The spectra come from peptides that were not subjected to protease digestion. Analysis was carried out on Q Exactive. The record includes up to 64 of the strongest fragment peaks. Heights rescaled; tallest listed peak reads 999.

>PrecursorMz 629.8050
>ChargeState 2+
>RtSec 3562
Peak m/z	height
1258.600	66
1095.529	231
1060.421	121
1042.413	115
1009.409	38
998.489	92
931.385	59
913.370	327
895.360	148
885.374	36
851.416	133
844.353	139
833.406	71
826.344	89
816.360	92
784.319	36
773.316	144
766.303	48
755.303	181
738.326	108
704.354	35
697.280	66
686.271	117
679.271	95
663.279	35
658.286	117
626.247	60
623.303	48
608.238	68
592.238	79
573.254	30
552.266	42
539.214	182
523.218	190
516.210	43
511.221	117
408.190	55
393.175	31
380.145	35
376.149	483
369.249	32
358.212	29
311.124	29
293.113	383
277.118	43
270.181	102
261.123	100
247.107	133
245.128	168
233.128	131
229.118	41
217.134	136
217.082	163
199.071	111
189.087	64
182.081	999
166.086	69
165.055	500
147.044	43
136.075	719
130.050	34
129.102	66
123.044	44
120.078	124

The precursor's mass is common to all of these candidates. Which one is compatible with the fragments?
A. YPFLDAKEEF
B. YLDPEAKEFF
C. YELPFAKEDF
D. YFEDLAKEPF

Answer: A

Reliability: very strong, 99%
Annotated peaks: {"Imm-Y": 136.075, "y9+": 1095.529, "y7+": 851.416, "a2+": 233.128, "Imm-F": 120.078, "y6+": 738.326, "b2+": 261.123, "y8+": 998.489, "y7-H2O+": 833.406, "y1+": 166.086, "precursor+": 1258.600, "b3+": 408.190, "y5+": 623.303, "y2-H2O+": 277.118, "y4+": 552.266, "int. PFL": 358.212}